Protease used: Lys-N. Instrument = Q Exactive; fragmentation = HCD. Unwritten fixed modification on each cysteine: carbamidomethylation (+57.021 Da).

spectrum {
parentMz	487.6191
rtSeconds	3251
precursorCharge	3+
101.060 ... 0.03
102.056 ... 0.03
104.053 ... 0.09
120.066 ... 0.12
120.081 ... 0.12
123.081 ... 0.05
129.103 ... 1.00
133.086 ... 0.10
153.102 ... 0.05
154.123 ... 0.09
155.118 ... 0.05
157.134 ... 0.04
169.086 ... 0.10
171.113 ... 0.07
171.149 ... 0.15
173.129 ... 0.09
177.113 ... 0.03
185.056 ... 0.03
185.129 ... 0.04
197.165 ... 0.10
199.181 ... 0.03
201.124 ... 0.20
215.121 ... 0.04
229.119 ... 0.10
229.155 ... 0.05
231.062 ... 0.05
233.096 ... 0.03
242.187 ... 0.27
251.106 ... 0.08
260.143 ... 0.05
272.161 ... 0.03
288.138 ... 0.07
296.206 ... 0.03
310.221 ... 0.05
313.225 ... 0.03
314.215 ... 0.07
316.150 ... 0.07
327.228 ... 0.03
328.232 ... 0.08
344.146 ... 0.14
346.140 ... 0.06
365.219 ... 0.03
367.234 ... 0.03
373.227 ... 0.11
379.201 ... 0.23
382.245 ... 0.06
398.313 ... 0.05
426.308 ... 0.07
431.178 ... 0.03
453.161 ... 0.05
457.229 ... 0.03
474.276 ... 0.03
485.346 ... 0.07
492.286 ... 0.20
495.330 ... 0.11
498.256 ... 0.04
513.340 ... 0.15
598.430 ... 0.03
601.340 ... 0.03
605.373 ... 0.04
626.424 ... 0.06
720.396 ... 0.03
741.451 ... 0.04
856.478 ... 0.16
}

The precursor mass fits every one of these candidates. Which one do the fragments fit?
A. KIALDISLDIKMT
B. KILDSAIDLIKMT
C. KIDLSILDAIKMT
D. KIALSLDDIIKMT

Choice D (KIALSLDDIIKMT).

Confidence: 99%
Assignments: y_1-H2O+ = 102.056 | immonium M = 104.053 | y_1+ = 120.066 | y_2-H2O+ = 233.096 | b_2+ = 242.187 | y_2+ = 251.106 | int. ALS = 272.161 | b_3+ = 313.225 | int. SLD = 316.150 | int. LDD = 344.146 | int. IKM = 373.227 | y_3+ = 379.201 | a_4+ = 398.313 | b_4+ = 426.308 | int. SLDD = 431.178 | int. LDDI = 457.229 | y_4-H2O+ = 474.276 | a_5+ = 485.346 | y_4+ = 492.286 | b_5-H2O+ = 495.330 | b_5+ = 513.340 | a_6+ = 598.430 | y_5+ = 605.373 | b_6+ = 626.424 | y_6+ = 720.396 | b_7+ = 741.451 | b_8+ = 856.478